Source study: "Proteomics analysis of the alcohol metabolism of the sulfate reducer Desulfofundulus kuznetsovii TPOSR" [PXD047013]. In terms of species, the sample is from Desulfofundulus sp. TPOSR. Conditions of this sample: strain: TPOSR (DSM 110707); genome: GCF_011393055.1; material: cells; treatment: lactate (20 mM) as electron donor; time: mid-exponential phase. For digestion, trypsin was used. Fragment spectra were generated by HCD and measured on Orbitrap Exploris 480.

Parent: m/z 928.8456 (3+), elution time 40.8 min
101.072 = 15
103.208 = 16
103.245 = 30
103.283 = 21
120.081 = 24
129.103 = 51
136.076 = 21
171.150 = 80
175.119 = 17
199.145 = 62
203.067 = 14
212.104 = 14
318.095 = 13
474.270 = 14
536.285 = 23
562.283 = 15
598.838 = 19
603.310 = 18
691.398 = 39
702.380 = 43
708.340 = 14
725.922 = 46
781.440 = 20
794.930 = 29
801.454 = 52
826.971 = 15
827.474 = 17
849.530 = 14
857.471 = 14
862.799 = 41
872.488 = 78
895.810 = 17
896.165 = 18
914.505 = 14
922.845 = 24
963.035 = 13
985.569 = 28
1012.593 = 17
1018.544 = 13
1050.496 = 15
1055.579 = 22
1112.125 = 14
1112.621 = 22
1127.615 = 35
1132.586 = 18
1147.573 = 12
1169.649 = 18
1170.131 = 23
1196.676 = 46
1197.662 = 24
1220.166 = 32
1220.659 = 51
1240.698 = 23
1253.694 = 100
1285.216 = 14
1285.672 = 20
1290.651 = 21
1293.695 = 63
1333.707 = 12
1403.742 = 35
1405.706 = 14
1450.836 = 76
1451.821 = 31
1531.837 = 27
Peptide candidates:
- VVFTDIWRDGTLKGPNLAVVEEVAR, very high, 99%
Mods: none; Chemical formula: C126H202N34O37; Matched intensity: 61%; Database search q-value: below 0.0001; Source protein: 1-(5-phosphoribosyl)-5-[(5-phosphoribosylamino)methylideneamino] imidazole-4-carboxamide isomerase (hisA, A0A1M6IUJ5)
Explained peaks:
mz,ion
120.081,imm. F
171.150,a2
175.119,y1
199.145,b2
212.104,internal PN
474.270,y4
562.283,b5
598.838,y11 2+
603.310,y5
691.398,y13 2+
702.380,y6
794.930,b14 2+
801.454,y7
826.971,y16 2+
827.474,y16 2+ iso1
862.799,y23 3+
872.488,y8
922.845,parent-H2O 3+
985.569,y9
1055.579,y19 2+
1112.125,y20 2+
1112.621,y20 2+ iso1
1132.586,b9
1169.649,y21 2+
1196.676,y11
1220.166,y22 2+
1220.659,b22 2+
1253.694,y12
1290.651,b11
1293.695,y23 2+
1403.742,b12
1531.837,b13